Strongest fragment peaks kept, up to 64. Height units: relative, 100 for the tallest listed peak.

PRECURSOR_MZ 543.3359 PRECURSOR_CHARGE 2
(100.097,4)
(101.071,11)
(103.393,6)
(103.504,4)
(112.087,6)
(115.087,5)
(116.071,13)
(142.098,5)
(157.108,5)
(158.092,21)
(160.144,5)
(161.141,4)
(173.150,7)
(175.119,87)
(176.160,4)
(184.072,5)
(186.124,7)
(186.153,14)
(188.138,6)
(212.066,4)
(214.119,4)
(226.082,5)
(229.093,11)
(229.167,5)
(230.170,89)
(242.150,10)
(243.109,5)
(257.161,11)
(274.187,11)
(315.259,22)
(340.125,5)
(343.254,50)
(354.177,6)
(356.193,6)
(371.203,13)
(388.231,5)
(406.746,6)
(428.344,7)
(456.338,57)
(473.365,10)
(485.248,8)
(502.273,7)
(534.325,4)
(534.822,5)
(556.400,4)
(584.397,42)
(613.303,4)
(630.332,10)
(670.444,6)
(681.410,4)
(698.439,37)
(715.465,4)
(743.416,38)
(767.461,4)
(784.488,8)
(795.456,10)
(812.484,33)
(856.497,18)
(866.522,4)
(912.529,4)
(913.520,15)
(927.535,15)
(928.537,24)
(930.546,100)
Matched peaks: 175.12 y1 +R, 274.19 y2 +V, 388.23 y3 +N, 502.27 y4 +N, 630.33 y5 +Q, 743.42 y6 +L, 343.25 b1 +[TMT6plex]-L, 456.34 b2 +L, 584.40 b3 +Q, 698.44 b4 +N, 812.48 b5 +N, 157.11 y1-18, 158.09 y1-17, 257.16 y2-17, 371.20 y3-17, 485.25 y4-17, 613.30 y5-17, 681.41 b4-17, 795.46 b5-17, 315.26 a1, 428.34 a2, 556.40 a3, 670.44 a4, 784.49 a5, 534.33 precursor-18^2, 534.82 precursor-17^2, 186.12 int. NV-28, 214.12 int. NV, 229.09 int. NN, 242.15 int. LQ, 243.11 int. QN, 356.19 int. LQN, 101.07 imm Q, 112.09 imm R-17, 230.17 intact tag
Assignment: [TMT6plex]-LLQNNVR (99%)
PTMs: a TMT 6/10/11-plex tag on the N-terminus
Chemical formula: C44[13C]4H85N14[15N]O13
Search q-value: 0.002

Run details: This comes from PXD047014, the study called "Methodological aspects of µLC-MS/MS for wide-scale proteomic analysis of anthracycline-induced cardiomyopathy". Organism: Oryctolagus cuniculus. Sample details: strain: New Zealand White; material: left ventricular myocardium; tmt channels: daunorubicin-treated and saline control, 3 animals each. The proteins underwent trypsin digestion. MS instrument: Q Exactive | fragmentation: HCD.